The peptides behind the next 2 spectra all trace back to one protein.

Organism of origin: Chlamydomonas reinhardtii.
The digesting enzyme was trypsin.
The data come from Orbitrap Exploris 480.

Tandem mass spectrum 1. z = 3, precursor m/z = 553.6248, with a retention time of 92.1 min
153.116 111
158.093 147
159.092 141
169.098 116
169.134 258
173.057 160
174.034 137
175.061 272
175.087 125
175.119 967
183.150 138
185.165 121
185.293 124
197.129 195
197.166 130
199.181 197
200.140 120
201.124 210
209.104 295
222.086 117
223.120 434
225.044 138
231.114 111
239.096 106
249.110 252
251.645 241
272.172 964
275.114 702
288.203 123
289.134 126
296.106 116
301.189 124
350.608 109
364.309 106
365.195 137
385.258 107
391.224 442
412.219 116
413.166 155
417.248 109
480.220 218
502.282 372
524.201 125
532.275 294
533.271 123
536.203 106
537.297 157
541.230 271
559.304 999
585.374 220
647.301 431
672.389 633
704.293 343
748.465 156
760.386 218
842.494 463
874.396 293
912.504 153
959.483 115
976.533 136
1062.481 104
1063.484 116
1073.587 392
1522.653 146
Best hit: PADEQYLGLLGPVMR
Confidence in the match: 99%
Peak assignments: y1 (175.119), y4 (502.282), y4^2 (251.645), y5 (559.304), y6 (672.389), y8 (842.494), b2 (169.098), b4 (413.166), b5 (541.230), b6 (704.293), b8 (874.396), y1-NH3 (158.093), y2-NH3 (289.134), b5-NH3 (524.201), internal DEQY (536.203)

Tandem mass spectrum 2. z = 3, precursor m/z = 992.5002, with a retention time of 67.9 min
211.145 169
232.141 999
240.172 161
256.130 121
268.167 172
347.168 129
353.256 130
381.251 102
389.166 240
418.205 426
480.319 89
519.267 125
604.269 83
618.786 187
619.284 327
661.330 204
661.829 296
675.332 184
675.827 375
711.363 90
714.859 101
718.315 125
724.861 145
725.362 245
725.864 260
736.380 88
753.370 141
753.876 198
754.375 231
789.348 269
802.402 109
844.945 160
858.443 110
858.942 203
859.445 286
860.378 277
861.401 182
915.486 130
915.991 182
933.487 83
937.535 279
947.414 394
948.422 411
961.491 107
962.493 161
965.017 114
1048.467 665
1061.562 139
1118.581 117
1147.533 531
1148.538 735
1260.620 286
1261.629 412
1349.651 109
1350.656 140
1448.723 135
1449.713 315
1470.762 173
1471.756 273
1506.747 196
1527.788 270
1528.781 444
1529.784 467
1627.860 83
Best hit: SSVDPQKHDNAGLVGPIIVTSAANADAN(+0.98)GR
Confidence in the match: 99%
Peak assignments: y2 (232.141), y3 (347.168), y4 (418.205), y6 (604.269), y7 (718.315), y8 (789.348), y9 (860.378), y10 (947.414), y11 (1048.467), y12 (1147.533), y13 (1260.620), y15 (1470.762), y16 (1527.788), b4 (389.166), b12^2 (618.786), b13 (1349.651), b13^2 (675.332), b14 (1448.723), b14^2 (724.861), b15^2 (753.370), b17^2 (858.443), b3-H2O (256.130), internal GPI (268.167), internal GPII (381.251), b14^2 iso1 (725.362), b14^2 iso2 (725.864), b15^2 iso1 (753.876), b15^2 iso2 (754.375), b17^2 iso1 (858.942), b17^2 iso2 (859.445), y10 iso1 (948.422), y12 iso1 (1148.538), y13 iso1 (1261.629), b13 iso1 (1350.656), y15 iso1 (1471.756), y16 iso1 (1528.781), y16 iso2 (1529.784)

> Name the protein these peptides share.
Ferroxidase-like protein (FOX1, Q8LL91).

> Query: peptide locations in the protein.
SSVDPQKHDNAGLVGPIIVTSAANADANGR (247-276), PADEQYLGLLGPVMR (503-517).

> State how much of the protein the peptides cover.
Sequence coverage is 4% (45 of 1142 residues).